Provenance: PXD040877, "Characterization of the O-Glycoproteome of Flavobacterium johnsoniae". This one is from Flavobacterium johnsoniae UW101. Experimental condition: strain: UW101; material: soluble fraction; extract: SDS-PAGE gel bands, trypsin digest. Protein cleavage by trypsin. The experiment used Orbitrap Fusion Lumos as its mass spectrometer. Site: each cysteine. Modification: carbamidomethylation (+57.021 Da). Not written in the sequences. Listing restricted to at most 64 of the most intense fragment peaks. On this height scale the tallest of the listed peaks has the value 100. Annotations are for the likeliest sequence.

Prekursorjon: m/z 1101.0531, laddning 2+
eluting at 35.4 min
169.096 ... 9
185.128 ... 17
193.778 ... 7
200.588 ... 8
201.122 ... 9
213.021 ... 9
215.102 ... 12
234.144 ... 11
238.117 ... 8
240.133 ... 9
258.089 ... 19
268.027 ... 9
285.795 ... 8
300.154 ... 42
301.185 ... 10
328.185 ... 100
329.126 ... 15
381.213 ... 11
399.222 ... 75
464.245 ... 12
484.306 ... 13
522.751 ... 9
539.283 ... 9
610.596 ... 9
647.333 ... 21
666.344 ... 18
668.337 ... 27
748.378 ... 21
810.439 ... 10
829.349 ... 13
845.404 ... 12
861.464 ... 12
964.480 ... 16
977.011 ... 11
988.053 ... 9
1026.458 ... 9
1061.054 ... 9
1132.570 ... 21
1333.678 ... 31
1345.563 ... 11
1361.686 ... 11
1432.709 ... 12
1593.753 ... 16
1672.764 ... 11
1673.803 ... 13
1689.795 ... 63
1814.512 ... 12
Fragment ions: no assignments
Candidate: no confident match
Observed mass: 2200.092 Da